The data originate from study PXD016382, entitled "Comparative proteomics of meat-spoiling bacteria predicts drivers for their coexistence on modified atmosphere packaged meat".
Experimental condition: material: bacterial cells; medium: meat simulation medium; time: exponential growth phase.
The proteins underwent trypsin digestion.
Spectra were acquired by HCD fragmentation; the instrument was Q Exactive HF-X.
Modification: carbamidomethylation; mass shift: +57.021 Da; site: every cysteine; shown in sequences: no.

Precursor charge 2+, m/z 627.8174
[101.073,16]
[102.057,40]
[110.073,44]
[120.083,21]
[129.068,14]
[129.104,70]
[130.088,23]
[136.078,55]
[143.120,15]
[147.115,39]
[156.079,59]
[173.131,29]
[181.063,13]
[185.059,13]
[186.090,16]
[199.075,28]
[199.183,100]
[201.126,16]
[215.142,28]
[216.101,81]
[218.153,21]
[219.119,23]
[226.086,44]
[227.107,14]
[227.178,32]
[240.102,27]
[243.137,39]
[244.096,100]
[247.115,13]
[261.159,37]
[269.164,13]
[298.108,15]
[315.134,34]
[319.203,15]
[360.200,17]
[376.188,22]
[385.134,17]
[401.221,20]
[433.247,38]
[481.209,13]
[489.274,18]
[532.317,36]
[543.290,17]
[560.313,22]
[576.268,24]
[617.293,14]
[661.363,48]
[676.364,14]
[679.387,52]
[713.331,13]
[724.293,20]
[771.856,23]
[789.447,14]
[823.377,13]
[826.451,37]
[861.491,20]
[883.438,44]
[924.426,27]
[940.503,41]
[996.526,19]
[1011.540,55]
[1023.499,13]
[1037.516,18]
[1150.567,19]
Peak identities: {"y1 +K": 147.115, "y2 +A": 218.153, "y3 +T": 319.203, "y4 +N": 433.247, "y5 +V": 532.317, "y6 +F": 679.387, "y7 +F": 826.451, "y8 +N": 940.503, "y9 +A": 1011.540, "b2 +NE": 244.096, "b3 +A": 315.134, "y1-H2O": 129.104, "y1-NH3": 130.088, "y2-NH3": 201.126, "b2-H2O": 226.086, "b3-NH3": 298.108, "a2": 216.101, "imm E": 102.057, "imm F": 120.083}
Peptide candidates:
  NEANFFVNTAK (high, 99%)
Elemental formula: C56H83N15O18
Precursor mass error: +12.9 ppm
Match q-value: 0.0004
From protein: Uncharacterized protein (CKN69_01015, A0A7Z8D1Q5)
Protein positions: 111-121
Protein's organism: Carnobacterium divergens
Precursor neutral mass: 1253.620 Da
Order taken from the database: N1-E2
Probable co-eluting peptide: LISCHLGNGASITAIDGGK (3+), giving b2 227.178, y3 261.159, y4 376.188, y5 489.274, y6 560.313, y7 661.363